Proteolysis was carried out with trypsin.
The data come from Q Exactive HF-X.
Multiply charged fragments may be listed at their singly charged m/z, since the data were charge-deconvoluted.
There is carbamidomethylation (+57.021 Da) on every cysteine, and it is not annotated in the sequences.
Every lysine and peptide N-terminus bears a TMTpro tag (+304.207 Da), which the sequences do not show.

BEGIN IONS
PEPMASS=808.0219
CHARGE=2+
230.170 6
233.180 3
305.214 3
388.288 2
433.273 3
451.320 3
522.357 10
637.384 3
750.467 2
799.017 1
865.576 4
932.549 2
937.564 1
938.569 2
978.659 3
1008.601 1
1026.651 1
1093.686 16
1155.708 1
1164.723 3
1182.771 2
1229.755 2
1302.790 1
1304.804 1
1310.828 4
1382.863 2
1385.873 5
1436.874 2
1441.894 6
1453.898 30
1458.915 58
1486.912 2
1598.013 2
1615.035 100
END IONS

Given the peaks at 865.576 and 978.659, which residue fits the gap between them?
Here the gap is 113.083, a match for leucine or isoleucine (L/I) with its residue mass of 113.084.

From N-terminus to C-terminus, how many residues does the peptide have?
A total of 7 residues.

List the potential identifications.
{"GAKIDAK": 0.99}

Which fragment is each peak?
1615.035 prec, 1093.686 b5, 522.357 y2, 865.576 b3, 305.214 intact tag, 978.659 b4, 433.273 b2, 451.320 y1, 1164.723 b6, 637.384 y3, 750.467 y4, 1182.771 y5, 799.017 prec-18(2+)

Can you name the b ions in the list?
b2, b3, b4, b5 and b6.

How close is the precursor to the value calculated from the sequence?
Against the calculated m/z of 808.0216, the error is +0.4 ppm.

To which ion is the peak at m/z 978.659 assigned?
You are looking at b4 at m/z 978.659, which corresponds to the first 4 residues (GAKI), charge 1+.